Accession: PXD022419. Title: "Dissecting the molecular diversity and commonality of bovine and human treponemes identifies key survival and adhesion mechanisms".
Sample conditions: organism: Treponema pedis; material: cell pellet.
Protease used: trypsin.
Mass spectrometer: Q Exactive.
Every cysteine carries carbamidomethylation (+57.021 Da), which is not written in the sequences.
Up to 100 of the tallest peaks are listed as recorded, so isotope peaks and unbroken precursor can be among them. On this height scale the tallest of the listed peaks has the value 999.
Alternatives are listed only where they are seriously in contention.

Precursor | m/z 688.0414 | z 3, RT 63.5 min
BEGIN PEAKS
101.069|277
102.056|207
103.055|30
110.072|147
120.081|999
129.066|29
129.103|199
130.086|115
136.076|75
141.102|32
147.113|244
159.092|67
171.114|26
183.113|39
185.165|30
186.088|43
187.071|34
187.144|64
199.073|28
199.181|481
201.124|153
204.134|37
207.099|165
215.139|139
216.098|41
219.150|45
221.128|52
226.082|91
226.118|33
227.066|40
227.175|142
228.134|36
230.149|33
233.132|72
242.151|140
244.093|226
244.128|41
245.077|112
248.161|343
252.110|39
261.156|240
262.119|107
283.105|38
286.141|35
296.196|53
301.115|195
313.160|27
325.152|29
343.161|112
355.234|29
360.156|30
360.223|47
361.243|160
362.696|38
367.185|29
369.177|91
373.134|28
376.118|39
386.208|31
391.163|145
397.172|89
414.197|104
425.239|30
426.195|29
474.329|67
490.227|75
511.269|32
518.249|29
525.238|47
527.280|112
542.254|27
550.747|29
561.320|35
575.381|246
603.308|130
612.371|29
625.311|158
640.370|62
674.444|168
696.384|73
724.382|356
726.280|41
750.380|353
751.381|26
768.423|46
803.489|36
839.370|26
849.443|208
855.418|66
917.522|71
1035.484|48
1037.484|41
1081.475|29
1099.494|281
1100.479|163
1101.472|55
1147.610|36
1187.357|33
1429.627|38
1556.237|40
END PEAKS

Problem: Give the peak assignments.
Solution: 147.113 is y1 +K; 248.161 is y2 +T; 361.243 is y3 +I; 474.329 is y4 +L; 575.381 is y5 +T; 674.444 is y6 +V; 803.489 is y7 +E; 917.522 is y8 +N; 1147.610 is y10 +TE; 227.175 is b2 +LL; 355.234 is b3 +Q; 527.280 is b5 +GD; 640.370 is b6 +L; 768.423 is b7 +Q; 129.103 is y1-H2O; 130.086 is y1-NH3; 230.149 is y2-H2O; 199.181 is a2; 612.371 is a6; 286.141 is internal GDL; 301.115 is internal QGD; 325.152 is internal NEV-H2O; 343.161 is internal NEV; 373.134 is internal ENE; 414.197 is internal LQGD; 102.056 is immonium E; 120.081 is immonium F

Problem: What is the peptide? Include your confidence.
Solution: LLQGDLQFTENEVTLITK [secure, 99%]